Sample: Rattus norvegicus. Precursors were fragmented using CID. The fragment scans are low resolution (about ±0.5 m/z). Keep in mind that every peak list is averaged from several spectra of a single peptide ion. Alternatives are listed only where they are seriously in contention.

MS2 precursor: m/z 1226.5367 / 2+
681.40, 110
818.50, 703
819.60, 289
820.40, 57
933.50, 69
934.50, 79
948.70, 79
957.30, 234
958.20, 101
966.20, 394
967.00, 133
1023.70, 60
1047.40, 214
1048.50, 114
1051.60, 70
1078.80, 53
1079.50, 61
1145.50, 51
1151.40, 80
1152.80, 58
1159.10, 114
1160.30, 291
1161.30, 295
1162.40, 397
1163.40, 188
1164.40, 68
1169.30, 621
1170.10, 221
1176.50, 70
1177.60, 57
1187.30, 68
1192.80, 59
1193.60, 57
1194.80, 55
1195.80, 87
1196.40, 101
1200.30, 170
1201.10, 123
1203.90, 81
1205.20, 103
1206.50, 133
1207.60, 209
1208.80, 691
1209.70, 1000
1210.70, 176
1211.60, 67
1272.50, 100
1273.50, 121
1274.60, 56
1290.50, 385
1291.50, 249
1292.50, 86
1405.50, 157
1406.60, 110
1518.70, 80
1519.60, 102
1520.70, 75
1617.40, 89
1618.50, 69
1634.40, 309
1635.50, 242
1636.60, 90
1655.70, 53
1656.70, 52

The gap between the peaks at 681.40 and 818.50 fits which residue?
A residue mass of 137.06, that of histidine (H), matches the observed gap of 137.10.

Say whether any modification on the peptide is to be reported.
None.

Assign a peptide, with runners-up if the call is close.
* DYQDFQHLDNENDHHQLQR, 0.99

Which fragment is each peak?
y5+	681.40
y6+	818.50
y6+ M+1	819.60
y7+	933.50
y15++	966.20
b8+ or y8+	1047.40
b9-NH3+	1145.50
b9+	1162.40
b9+ M+1	1163.40
y18++	1169.30
y9+	1176.50
y9+ M+1	1177.60
y10-H2O+	1272.50
y10-NH3+	1273.50
y10-NH3+ M+1	1274.60
y10+	1290.50
y10+ M+1	1291.50
y11+ or b11+	1405.50
y12+	1518.70
b12+	1519.60
b12+ M+1	1520.70
b13+	1634.40
b13+ M+1	1635.50
y13+	1655.70
y13+ M+1	1656.70

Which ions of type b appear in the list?
b9, b12 and b13.

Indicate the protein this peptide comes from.
Asialoglycoprotein receptor 1 (Asgr1, P02706), residues 4 to 22.

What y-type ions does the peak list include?
y5, y6, y7, y9, y10, y12, y13, y15 and y18.

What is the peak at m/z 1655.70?
What appears at m/z 1655.70 is y13+, namely the last 13 residues (HLDNENDHHQLQR), charge 1+.